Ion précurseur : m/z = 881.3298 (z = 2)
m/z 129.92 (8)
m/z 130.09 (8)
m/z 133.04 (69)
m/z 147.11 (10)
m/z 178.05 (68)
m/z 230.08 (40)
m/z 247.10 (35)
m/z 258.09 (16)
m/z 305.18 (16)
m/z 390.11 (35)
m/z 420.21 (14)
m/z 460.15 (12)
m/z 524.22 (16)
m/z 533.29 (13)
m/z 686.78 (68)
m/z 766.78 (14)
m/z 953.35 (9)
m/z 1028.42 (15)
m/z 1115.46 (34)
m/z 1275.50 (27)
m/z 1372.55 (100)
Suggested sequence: DNC(cam)PC(cam)SD(cam)C(cam)YLDSAK
Confidence: likely, 75%
Peaks accounted for: 130.09: y1-NH3, 133.04: imm(C(cam)), 147.11: y1, 230.08: b2, 258.09: int C(cam)P, 305.18: y3, 390.11: b3, 420.21: y4, 533.29: y5, 686.78: y11 2+, 766.78: y12 2+, 1028.42: y8, 1115.46: y9, 1275.50: y10, 1372.55: y11

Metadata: The biological source of the sample is Homo sapiens. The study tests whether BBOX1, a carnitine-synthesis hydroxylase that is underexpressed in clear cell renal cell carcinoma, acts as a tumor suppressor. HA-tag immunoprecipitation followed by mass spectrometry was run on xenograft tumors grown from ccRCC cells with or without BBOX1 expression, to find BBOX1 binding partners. Recorded for this sample: material: cell-derived xenograft tumor; extract: HA-agarose immunoprecipitate, tryptic digest. For digestion, trypsin was used. Fragmentation: HCD; instrument: Q Exactive HF.